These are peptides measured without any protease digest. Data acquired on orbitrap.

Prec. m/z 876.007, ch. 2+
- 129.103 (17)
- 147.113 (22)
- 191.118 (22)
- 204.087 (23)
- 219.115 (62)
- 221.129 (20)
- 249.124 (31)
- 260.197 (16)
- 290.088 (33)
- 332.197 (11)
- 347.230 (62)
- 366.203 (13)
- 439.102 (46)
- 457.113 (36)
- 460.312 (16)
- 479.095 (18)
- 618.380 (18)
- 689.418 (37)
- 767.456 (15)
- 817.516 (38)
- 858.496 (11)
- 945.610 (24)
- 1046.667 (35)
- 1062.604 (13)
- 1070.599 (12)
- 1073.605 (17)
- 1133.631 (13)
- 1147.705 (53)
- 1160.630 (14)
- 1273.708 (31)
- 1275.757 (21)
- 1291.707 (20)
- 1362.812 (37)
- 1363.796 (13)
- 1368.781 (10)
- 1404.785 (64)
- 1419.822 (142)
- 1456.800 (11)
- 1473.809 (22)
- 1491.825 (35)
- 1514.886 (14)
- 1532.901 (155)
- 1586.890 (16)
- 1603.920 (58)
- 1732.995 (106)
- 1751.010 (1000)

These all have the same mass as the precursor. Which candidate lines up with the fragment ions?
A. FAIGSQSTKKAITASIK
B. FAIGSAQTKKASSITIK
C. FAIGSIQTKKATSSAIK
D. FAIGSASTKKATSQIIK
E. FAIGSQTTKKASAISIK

Pick E, FAIGSQTTKKASAISIK.

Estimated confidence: 99%
Annotated peaks: 147.113 = y1, 260.197 = y2, 347.230 = y3, 460.312 = y4, 618.380 = y6, 689.418 = y7, 817.516 = y8, 945.610 = y9, 1046.667 = y10, 1147.705 = y11, 1275.757 = y12, 1362.812 = y13, 1419.822 = y14, 1532.901 = y15, 1603.920 = y16, 219.115 = b2, 332.197 = b3, 1062.604 = b10, 1133.631 = b11, 1291.707 = b13, 1404.785 = b14, 1491.825 = b15, 129.103 = y1-18, 1514.886 = y15-18, 1273.708 = b13-18, 1473.809 = b15-18, 1586.890 = b16-18, 191.118 = a2, 1751.010 = parent